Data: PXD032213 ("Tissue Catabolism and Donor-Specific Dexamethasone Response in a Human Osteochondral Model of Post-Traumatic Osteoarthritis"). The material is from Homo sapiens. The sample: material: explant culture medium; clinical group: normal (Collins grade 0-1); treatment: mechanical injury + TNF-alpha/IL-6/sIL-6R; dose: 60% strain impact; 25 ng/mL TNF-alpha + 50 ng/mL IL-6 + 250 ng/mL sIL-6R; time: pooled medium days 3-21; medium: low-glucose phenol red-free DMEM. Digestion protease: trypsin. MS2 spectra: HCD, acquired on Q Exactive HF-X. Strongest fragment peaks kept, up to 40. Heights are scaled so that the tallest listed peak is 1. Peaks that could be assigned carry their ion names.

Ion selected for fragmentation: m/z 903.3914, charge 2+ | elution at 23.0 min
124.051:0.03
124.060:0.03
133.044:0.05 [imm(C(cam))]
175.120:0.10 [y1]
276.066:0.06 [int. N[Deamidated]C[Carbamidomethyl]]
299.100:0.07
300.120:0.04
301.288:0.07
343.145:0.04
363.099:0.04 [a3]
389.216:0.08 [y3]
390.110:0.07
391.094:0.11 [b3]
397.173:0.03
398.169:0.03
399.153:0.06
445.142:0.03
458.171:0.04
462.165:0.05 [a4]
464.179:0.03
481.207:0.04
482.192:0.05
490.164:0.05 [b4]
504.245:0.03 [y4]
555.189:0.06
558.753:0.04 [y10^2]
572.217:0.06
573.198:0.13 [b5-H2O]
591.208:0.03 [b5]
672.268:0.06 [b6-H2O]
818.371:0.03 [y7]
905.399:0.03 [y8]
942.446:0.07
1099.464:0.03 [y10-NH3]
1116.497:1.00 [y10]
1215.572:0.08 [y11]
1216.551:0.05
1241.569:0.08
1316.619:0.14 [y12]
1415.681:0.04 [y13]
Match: DN[Deamidated]C[Carbamidomethyl]VTVPNSGQEDVDR
Reliability: 95%
PTMs: deamidation on N2 and carbamidomethylation on C3
Chemical formula: C70H112N22O32S
Mass error: +8.2 ppm
Backbone bonds with an ion: 9 of 15
Protein: Cartilage oligomeric matrix protein (COMP, P49747)
Protein's organism: Homo sapiens
Precursor neutral mass: 1804.768 Da
Order not fixed by the main ion series: D1-C3, P7-N8, G10-E12, V14-D15